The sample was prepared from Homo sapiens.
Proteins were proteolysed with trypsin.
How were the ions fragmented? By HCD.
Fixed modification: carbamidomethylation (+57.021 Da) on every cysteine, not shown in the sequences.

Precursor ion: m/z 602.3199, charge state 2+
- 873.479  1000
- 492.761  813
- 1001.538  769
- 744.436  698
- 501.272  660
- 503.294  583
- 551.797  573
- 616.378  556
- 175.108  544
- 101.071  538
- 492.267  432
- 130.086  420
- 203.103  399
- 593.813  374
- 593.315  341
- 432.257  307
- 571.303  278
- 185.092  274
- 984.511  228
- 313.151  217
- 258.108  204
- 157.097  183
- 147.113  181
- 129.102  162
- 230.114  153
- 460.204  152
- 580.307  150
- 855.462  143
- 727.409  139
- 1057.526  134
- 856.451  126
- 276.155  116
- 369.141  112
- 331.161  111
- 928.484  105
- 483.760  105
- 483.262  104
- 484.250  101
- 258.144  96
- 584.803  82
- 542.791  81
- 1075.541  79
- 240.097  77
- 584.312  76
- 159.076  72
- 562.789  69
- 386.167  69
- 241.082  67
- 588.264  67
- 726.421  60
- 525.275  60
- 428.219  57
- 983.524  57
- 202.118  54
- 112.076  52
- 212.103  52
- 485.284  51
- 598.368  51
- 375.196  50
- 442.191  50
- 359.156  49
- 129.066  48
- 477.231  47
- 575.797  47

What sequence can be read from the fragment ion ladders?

From precursor m/z 602.3199 and charge 2+, the neutral mass comes to 1202.625 Da.

Series: y; read from: C-terminus; start: water plus a proton (19.018):
y1 147.113: +128.095 = K
y2 276.155: +129.042 = E
y3 432.257: +156.102 = R
y4 503.294: +71.037 = A
y5 616.378: +113.084 = L/I
y6 744.436: +128.058 = Q
y7 873.479: +129.043 = E
y8 1001.538: +128.059 = Q
Mass difference, last y ion to MH+: 202.09 = possibly A + M, or T + T (order not shown)

The b series is read from the N-terminus and starts from a proton (1.007):
b2 203.103: +202.096 = possibly A + M, or T + T (order not shown)
b3 331.161: +128.058 = Q
b4 460.204: +129.043 = E
b5 588.264: +128.060 = Q
b 928.484: +340.220 = a gap, left open
b 1057.526: +129.042 = E
The last b ion falls 128.10 short of MH+ minus water, which corresponds to K

What the steps support is [gap 202.096]QEQLAREK; they leave the rest open. I and L are not distinguished.

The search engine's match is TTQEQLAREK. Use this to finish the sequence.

TT accounts for the 202.096 gap (calc. 202.095).
Its calculated mass is 1202.626 Da, and the precursor gives 1202.625.

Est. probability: 99%
Assignments: immonium Q at 101.071; y1-H2O at 129.102; y1-NH3 at 130.086; y1 at 147.113; a2 at 175.108; b2-H2O at 185.092; int(TQ-CO) at 202.118; b2 at 203.103; int(TQ-H2O) at 212.103; int(TQ) at 230.114; int(QE-H2O) at 240.097; int(QE) at 258.108; y2-H2O at 258.144; y2 at 276.155; b3-H2O at 313.151; b3 at 331.161; int(TQE) at 359.156; int(QEQ) at 386.167; y3 at 432.257; b4-H2O at 442.191; b4 at 460.204; y4-H2O at 485.284; y8-H2O^2+ at 492.267; y8-NH3^2+ at 492.761; y8^2+ at 501.272; y4 at 503.294; y9-H2O^2+ at 542.791; y9^2+ at 551.797; b5 at 588.264; parent-H2O^2+ at 593.315; parent-NH3^2+ at 593.813; y5-H2O at 598.368; y5 at 616.378; y6-H2O at 726.421; y6-NH3 at 727.409; y6 at 744.436; y7-H2O at 855.462; y7-NH3 at 856.451; y7 at 873.479; b8 at 928.484; y8-H2O at 983.524; y8-NH3 at 984.511; y8 at 1001.538; b9 at 1057.526